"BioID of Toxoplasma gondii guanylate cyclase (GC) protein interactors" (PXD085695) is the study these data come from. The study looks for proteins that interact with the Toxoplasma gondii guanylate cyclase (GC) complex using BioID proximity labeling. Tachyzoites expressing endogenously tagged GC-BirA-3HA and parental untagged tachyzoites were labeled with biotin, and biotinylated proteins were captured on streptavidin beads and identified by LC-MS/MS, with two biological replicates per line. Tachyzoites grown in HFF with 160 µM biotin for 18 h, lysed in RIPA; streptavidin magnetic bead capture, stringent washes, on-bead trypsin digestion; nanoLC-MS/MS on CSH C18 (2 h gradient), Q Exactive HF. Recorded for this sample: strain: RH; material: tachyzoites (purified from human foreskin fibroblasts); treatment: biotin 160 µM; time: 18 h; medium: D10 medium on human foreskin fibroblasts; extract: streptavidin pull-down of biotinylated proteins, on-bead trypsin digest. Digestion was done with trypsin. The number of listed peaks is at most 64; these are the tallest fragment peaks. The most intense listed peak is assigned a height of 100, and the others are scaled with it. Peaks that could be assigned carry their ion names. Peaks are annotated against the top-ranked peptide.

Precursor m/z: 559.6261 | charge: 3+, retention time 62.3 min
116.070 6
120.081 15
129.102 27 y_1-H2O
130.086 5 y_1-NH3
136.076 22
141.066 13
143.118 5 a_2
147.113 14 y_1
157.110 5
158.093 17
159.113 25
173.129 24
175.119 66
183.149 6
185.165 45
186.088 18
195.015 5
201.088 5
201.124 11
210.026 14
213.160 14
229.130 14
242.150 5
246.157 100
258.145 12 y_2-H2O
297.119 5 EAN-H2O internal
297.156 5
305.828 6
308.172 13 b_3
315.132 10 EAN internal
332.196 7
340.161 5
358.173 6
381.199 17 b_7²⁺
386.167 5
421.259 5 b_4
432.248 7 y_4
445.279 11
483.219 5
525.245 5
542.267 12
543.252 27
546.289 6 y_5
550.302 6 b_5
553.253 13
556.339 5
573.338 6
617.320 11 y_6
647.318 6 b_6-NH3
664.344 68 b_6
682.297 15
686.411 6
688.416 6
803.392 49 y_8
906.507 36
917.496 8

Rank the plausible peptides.
GLHLENPLGEANGVEK
Confidence: 0.99

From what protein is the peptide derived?
isoleucine--tRNA ligase (TGVEG_207640, A0A125YIP4), residues 1203 to 1218 (not unique: other genes encoding it, 1).

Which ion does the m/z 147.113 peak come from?
The ion observed at m/z 147.113 is y_1. It represents the last residue (K), charge 1+.

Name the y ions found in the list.
y1, y4, y5, y6 and y8.

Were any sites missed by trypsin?
No.